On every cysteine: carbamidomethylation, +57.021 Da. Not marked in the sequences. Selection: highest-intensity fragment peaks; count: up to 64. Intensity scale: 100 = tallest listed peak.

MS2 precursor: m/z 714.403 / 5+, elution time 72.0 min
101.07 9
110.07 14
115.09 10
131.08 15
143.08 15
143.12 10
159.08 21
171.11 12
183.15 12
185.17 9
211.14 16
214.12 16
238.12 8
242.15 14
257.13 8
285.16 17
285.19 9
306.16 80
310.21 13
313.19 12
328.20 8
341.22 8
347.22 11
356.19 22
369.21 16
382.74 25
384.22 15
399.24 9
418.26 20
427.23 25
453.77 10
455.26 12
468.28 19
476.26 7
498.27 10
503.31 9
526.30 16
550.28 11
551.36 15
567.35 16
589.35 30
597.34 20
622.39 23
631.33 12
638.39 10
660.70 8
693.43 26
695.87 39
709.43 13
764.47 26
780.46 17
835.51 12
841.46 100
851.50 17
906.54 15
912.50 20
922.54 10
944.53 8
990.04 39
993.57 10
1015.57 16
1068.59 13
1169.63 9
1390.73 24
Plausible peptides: {"ASPLVVAAAAAAAVAAQGVPQHLLPPFHAPLPIDMR": "probable"}
Elemental formula: C164H263N45O42S; Monoisotopic mass: 3566.9548 Da; Intensity explained: 68%; Stretches of unproven order: A1-S2, P3-L4, A13-V19, P20-L24, P25-H28, P30-L31, P32-D34, M35-R36
Assignments: Imm-Q 101.07, Imm-H 110.07, internal AA-CO 115.09, a2 131.08, internal AA 143.08, internal VA-CO 143.12, b2 159.08, internal VA 171.11, internal PL-CO 183.15, internal PL 211.14, internal AAA 214.12, b3-H2O 238.12, internal VAA 242.15, internal AQG 257.13, internal QGV 285.16, y2 306.16, internal PLV 310.21, internal VAAA 313.19, a4 341.22, internal AQGV 356.19, b4 369.21, b5 468.28, internal PQHL 476.26, internal PPFHA 550.28, internal PLVVAA 551.36, b6 567.35, internal PQHLL 589.35, y5 631.33, b7 638.39, y12^2 695.87, b8 709.43, b9 780.46, y7 841.46, b10 851.50, y8 912.50, b11 922.54, y17^2 990.04, b12 993.57, y12 1390.73

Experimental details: The origin of the sample is Homo sapiens. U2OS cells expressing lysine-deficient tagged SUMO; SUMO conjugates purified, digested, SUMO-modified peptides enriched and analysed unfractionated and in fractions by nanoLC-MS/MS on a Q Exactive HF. Sample details: strain: U2OS; material: cells; method: Q Exactive HF; fraction: F6. Peptides were produced with trypsin as the protease. The method of fragmentation was HCD.